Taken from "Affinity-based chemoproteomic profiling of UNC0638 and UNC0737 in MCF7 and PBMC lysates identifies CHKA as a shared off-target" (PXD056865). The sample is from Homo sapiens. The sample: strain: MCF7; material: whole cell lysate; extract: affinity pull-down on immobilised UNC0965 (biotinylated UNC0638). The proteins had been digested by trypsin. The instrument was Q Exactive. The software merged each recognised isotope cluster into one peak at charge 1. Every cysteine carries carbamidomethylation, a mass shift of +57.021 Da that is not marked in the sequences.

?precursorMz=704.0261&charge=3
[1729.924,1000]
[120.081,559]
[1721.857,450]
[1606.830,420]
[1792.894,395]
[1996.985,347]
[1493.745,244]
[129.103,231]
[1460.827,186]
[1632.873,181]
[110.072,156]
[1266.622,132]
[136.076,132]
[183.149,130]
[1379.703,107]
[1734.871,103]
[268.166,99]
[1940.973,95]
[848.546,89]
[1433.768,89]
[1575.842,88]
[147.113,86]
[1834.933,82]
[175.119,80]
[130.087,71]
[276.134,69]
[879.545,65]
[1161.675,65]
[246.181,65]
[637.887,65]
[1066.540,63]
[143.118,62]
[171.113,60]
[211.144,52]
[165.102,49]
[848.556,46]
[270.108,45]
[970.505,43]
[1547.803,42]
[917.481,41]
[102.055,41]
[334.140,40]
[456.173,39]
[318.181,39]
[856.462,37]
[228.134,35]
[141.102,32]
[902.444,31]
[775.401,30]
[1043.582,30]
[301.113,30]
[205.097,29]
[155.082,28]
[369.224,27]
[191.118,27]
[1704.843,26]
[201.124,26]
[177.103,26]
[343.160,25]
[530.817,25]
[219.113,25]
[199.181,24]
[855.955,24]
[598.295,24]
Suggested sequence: LGFADLNLAEFAGSGNTTRR
Assignment confidence: very high, 99%
Formula: C91H144N28O30; Error: -1.8 ppm; Protein: EEIG family member 2 (EEIG2, Q5T8I3); Location: 97-116; Measured neutral mass: 2109.056 Da; Order taken from the database: F11-R19
Fragment annotation: {"imm E": 102.055, "imm F": 120.081, "a2": 143.118, "b2": 171.113, "y1": 175.119, "int. GF-CO": 177.103, "int. FA-CO": 191.118, "int. GF": 205.097, "int. FA": 219.113, "int. LN": 228.134, "int. GFA": 276.134, "b3": 318.181, "int. FAD": 334.140, "int. DLN": 343.160, "y11++": 598.295, "y9-NH3": 902.444, "y10": 1066.540, "y12": 1266.622, "y13": 1379.703, "y14": 1493.745, "y15": 1606.830, "y16-NH3": 1704.843, "y16": 1721.857, "y17": 1792.894, "y19": 1996.985}